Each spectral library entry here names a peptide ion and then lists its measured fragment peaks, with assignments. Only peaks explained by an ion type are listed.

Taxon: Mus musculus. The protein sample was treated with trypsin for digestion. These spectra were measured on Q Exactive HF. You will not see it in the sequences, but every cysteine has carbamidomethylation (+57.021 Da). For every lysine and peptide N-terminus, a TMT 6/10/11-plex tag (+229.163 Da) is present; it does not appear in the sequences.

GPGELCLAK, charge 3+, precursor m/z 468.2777
102.056 68 Imm-E
133.043 287 Imm-C(cam)
155.082 17 PG internal
230.171 377 cleaved tag
246.127 105 LC-CO internal
274.122 21 LC internal
287.192 125 b1
376.276 507 y1
413.271 36 a3
430.287 26 y2-NH3
441.267 198 b3
447.314 673 y2
542.315 307 a4
552.299 19 b4-H2O
560.398 247 y3
570.310 999 b4
655.398 141 a5
665.384 23 b5-H2O
683.394 211 b5
720.430 58 y4
815.430 94 a6
843.426 75 b6
Confidence: 99%